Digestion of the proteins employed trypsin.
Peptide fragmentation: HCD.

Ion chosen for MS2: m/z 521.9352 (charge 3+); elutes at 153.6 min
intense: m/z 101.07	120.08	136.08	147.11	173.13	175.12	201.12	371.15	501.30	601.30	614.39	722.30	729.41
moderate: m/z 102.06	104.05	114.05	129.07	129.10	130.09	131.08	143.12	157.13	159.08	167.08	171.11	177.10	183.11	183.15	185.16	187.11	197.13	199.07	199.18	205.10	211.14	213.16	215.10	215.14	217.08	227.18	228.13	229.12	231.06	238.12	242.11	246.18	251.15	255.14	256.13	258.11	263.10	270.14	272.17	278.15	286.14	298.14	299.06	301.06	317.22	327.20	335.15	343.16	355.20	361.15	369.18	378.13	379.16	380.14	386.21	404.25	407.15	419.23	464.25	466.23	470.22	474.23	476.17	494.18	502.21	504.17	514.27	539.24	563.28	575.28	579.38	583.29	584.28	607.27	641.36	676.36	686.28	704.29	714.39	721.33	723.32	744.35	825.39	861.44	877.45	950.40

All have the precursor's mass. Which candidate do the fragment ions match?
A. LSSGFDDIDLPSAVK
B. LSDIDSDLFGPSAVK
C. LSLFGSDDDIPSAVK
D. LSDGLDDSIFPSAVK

Final answer: A, LSSGFDDIDLPSAVK. Compare the matched b and y ions: 12 for A, 7 for B, 10 for C and 7 for D.

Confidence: near certain
Peak labels: 120.08 (immonium F), 129.10 (y1-H2O), 130.09 (y1-NH3), 147.11 (y1), 173.13 (a2), 183.11 (b2-H2O), 201.12 (b2), 238.12 (PSA-H2O internal), 246.18 (y2), 251.15 (y5²⁺), 256.13 (PSA internal), 270.14 (b3-H2O), 317.22 (y3), 355.20 (PSAV internal), 378.13 (FDD internal), 379.16 (SSGF internal), 404.25 (y4), 407.15 (SGFD internal), 474.23 (b5-H2O), 501.30 (y5), 601.30 (y11-H2O²⁺), 607.27 (b6), 614.39 (y6), 704.29 (b7-H2O), 722.30 (b7), 729.41 (y7), 950.40 (b9)